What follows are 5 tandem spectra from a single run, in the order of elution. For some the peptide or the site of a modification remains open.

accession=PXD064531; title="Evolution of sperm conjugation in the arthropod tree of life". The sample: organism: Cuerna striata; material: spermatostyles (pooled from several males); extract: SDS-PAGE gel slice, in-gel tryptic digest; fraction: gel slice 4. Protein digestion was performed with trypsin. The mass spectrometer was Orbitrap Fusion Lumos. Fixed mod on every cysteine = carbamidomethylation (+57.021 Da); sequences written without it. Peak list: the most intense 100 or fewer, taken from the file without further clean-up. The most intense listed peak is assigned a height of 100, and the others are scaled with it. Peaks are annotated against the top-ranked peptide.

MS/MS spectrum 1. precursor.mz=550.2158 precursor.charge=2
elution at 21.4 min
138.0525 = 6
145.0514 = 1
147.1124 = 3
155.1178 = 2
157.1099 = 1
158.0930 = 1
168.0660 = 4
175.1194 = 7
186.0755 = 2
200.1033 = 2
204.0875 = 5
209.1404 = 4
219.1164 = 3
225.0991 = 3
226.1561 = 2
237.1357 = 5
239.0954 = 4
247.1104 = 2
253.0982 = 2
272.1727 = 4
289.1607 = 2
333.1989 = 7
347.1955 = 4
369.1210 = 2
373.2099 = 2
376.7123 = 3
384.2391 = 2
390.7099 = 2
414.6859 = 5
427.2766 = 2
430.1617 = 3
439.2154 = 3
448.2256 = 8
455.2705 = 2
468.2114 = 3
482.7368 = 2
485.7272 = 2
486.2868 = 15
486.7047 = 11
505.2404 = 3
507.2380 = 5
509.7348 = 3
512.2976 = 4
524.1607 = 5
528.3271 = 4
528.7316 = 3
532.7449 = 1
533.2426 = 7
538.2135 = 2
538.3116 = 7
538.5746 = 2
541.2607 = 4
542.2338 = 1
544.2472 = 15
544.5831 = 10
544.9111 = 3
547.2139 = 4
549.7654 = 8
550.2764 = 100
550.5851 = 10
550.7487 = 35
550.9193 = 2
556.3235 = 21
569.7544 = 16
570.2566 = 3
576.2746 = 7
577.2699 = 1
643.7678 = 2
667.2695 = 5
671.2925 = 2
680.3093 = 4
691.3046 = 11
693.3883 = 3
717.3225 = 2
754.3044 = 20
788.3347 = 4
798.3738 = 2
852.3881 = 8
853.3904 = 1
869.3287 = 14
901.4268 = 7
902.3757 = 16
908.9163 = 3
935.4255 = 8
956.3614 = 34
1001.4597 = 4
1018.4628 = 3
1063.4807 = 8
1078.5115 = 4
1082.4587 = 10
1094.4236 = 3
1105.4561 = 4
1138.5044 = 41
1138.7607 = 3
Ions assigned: y1 +R at 175.1194, y2 +N at 289.1607, y4 +SE at 505.2404, y5 +A at 576.2746, y6 +D at 691.3046, y7++ +H at 414.6859, b4 at 524.1607, y1-H2O at 157.1099, y1-NH3 at 158.0930
Peptide call: [Gln->pyro-Glu]-QCHDASENR
Confidence: 90%
Probably mixed in: RVQATHSDSCACTR/3 at m/z 550.25, with b3 at 384.2391, y4 at 507.2380, b5 at 556.3235, y5 at 667.2695, y6 at 754.3044, y7 at 869.3287, y8 at 956.3614

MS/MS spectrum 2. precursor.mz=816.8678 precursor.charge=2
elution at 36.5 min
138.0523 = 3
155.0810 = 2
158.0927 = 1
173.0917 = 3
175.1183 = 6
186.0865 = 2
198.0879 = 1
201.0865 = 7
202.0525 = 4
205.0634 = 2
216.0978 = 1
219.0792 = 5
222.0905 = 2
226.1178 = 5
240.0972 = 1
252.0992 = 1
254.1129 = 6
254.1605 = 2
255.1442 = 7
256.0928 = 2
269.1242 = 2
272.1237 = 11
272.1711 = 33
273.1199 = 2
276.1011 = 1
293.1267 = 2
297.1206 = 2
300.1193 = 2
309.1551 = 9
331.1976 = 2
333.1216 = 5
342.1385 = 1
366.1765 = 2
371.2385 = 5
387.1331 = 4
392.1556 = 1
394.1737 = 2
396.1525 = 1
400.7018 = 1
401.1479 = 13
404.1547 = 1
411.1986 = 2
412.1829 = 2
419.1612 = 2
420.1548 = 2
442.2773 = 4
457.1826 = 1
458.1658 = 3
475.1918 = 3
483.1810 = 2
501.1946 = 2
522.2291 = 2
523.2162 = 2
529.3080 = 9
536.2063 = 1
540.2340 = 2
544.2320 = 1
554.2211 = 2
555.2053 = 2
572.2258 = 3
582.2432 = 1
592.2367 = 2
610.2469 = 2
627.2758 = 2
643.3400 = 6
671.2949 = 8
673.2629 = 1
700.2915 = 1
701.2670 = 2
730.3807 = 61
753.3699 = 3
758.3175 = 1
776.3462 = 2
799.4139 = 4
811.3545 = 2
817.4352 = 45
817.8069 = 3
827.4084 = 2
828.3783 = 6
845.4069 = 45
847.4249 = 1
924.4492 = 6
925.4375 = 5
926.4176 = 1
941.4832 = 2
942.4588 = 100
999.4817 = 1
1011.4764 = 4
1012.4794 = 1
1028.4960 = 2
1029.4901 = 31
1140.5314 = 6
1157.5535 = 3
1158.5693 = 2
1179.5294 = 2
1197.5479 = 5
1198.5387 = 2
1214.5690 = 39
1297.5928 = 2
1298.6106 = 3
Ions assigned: -
Peptide call: unassigned

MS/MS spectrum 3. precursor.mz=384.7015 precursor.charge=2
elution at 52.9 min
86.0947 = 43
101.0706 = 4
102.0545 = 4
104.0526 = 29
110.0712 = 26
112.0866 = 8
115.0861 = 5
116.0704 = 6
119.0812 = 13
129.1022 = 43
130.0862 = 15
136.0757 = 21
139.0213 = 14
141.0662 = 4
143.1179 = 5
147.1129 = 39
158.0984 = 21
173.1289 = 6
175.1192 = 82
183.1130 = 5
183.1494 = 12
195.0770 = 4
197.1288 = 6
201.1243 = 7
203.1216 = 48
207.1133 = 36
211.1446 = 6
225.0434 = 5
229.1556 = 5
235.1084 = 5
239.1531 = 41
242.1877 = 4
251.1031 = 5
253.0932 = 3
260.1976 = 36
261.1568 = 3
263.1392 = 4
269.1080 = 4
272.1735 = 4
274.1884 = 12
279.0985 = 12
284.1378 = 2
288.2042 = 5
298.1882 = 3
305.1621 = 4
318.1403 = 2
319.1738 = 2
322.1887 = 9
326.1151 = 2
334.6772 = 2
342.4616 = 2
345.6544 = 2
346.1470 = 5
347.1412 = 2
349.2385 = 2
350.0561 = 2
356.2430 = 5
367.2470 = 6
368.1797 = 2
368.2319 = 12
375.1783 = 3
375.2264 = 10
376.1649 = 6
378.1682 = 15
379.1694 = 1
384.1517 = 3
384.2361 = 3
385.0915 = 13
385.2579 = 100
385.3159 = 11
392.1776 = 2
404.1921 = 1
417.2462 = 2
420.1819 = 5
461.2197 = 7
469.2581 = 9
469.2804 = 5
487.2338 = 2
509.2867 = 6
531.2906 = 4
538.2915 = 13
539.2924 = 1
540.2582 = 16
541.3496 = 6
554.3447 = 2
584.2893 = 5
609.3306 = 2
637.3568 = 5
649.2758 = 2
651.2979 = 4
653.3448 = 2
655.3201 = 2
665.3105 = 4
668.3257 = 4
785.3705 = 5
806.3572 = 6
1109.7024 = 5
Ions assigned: -
Peptide call: none found

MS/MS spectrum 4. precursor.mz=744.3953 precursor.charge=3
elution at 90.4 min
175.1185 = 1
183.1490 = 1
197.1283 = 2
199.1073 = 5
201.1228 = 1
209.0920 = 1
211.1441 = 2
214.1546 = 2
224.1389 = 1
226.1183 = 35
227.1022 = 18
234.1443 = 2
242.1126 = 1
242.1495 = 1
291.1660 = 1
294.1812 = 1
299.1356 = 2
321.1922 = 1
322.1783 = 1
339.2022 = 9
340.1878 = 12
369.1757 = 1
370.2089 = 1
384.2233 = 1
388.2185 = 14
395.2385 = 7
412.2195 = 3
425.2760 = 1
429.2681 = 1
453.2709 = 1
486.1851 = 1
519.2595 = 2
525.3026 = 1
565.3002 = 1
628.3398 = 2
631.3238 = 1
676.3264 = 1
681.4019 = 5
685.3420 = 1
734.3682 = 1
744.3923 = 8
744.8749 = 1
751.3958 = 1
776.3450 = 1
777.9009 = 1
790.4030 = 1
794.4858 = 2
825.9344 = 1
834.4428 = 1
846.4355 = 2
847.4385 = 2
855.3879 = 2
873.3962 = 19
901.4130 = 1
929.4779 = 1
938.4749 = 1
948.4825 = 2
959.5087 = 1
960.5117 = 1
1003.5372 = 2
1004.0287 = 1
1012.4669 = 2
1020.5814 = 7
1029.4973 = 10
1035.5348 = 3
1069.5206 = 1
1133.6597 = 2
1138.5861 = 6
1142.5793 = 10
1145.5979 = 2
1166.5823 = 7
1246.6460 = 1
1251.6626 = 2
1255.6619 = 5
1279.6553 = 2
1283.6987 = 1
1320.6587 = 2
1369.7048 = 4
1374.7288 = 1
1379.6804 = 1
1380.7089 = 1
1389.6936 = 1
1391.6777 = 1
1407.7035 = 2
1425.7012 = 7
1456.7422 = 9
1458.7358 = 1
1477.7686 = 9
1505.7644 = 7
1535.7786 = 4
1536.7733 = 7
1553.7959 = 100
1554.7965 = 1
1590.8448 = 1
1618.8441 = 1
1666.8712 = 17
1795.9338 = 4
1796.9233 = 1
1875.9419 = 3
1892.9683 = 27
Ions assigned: y2 +SK at 234.1443, y3 +G at 291.1660, y4 +P at 388.2185, y5 +M at 519.2595, y7 +PC at 776.3450, y8 +P at 873.3962, y9 +R at 1029.4973, y10 +I at 1142.5793, y11 +L at 1255.6619, y11++ at 628.3398, y12 +N at 1369.7048, y13 +S at 1456.7422, y14 +P at 1553.7959, y15 +L at 1666.8712, y16 +E at 1795.9338, y17 +P at 1892.9683, y18++ +L at 1003.5372, b2 +PQ at 226.1183, b3 +L at 339.2022, b5 +PE at 565.3002, y4-H2O at 370.2089, y8-H2O at 855.3879, y9-NH3 at 1012.4669, y14-H2O at 1535.7786, y14-NH3 at 1536.7733, y17-NH3 at 1875.9419, y17-NH3++ at 938.4749, b2-NH3 at 209.0920, b3-H2O at 321.1922, b3-NH3 at 322.1783, p+++ at 744.3923, int(LP-CO) at 183.1490, int(PE-CO) at 199.1073, int(LP) at 211.1441, int(QL-CO) at 214.1546, int(PE) at 227.1022, int(PGS) at 242.1126, int(QL) at 242.1495, int(PSN) at 299.1356, int(LPE) at 340.1878, int(LPSN) at 412.2195, int(LPEL) at 453.2709, int(PPCM) at 486.1851, int(PSNLI) at 525.3026, int(PSNLIR) at 681.4019, y14 isotope at 1554.7965, y16 isotope at 1796.9233
Peptide call: PQLPELPSNLIRPPCMPGSK
Confidence: 90%

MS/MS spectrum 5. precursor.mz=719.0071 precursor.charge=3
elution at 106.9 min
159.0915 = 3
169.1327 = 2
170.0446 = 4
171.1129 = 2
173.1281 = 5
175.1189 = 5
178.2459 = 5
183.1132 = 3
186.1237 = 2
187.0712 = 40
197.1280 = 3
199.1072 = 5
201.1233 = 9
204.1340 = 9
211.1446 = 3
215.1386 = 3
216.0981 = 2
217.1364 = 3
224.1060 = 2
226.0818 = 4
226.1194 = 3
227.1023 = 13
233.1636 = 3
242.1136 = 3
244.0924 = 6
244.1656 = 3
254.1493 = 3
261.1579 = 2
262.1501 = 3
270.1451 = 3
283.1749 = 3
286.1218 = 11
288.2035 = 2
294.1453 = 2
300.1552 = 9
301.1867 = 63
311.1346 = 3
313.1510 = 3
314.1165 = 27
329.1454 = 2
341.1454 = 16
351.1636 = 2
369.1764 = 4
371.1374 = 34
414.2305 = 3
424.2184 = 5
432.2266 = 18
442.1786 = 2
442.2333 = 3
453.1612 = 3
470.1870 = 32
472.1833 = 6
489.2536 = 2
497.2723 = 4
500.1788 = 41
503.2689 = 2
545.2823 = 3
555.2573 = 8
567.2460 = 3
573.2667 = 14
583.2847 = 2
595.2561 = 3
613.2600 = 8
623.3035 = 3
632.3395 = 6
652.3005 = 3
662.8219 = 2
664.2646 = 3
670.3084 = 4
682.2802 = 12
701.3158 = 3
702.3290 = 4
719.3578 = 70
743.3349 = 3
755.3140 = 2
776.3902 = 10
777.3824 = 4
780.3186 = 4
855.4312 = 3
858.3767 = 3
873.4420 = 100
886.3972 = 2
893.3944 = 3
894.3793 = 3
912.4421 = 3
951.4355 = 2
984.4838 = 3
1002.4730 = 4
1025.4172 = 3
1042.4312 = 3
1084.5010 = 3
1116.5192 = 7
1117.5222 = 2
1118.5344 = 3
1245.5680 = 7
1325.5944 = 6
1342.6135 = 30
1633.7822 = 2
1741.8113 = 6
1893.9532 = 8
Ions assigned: -
Peptide call: none found